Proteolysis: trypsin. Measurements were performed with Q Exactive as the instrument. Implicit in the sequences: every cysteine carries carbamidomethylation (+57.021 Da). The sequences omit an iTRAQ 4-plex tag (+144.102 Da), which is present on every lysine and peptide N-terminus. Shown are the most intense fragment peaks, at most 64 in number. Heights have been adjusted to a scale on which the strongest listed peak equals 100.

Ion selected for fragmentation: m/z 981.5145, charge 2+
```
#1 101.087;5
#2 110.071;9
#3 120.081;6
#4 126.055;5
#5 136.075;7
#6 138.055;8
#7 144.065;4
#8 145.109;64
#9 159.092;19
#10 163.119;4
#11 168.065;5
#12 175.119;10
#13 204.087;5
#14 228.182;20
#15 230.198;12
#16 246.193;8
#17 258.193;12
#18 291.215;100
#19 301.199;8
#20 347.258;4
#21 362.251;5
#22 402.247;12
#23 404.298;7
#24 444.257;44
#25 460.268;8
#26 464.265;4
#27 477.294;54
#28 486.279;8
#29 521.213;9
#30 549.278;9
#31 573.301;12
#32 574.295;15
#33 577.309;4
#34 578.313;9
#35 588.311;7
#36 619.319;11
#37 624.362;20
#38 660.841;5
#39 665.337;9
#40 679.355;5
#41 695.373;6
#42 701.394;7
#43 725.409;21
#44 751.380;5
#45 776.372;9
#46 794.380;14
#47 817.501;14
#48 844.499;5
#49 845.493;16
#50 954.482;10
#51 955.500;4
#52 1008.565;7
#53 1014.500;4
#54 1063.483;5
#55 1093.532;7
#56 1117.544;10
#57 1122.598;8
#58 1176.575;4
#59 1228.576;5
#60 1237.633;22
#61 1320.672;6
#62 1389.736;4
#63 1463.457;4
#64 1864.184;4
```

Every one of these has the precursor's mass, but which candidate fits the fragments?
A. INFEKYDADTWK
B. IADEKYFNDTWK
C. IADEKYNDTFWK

Candidate C, IADEKYNDTFWK. The number of matched b and y ions is 3 for A, 12 for B and 16 for C.

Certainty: 0.99
Peak labels:
120.081: imm. F
136.075: imm. Y
145.109: intact tag
159.092: imm. W
230.198: a1+
258.193: b1+
291.215: y1+
402.247: int EK
444.257: b3+
460.268: y2-NH3+
477.294: y2+
573.301: b4+
588.311: int ADEK
619.319: b8++
624.362: y3+
660.841: b9-H2O++
665.337: int KYND
679.355: int EKYN
695.373: y8++
725.409: y4+
751.380: y9-NH3++
817.501: a5+
845.493: b5+
954.482: y6+
1008.565: b6+
1117.544: y7+
1122.598: b7+
1237.633: b8+
1320.672: b9-H2O+
1389.736: y8+